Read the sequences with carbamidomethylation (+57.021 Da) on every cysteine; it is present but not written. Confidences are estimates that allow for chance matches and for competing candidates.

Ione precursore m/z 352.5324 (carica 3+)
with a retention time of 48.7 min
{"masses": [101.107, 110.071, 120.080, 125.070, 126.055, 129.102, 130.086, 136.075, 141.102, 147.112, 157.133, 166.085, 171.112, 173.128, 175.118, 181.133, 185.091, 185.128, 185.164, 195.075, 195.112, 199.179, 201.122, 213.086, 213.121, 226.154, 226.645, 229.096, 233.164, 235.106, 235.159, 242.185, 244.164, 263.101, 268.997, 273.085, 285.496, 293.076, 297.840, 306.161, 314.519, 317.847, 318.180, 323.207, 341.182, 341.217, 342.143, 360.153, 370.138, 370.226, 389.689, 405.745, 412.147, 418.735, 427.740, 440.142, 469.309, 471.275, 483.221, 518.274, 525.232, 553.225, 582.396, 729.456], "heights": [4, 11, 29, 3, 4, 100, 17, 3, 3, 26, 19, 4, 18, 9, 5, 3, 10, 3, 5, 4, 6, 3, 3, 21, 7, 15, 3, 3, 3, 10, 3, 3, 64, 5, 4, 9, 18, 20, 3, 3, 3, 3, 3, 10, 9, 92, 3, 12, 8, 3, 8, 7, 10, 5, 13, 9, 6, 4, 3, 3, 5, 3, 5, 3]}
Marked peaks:
147.112: y1+
244.164: y2+
341.217: y3+
171.112: y3++
469.309: y4+
235.159: y4++
582.396: y5+
729.456: y6+
471.275: y8++
314.519: y8+++
129.102: y1-H2O+
130.086: y1-NH3+
226.154: y2-H2O+
323.207: y3-H2O+
226.645: y4-NH3++
195.075: b2-NH3+
360.153: internal PDF
101.107: K immonium
120.080: F immonium
Possible identities:
  NPDFLKPPK - almost certain
Mods: none
Matched intensity: 58%
Cleavages seen: 7 of 8
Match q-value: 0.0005
Precursor neutral mass: 1054.575 Da

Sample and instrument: The enzyme used for digestion was trypsin. Setup: Q Exactive, HCD.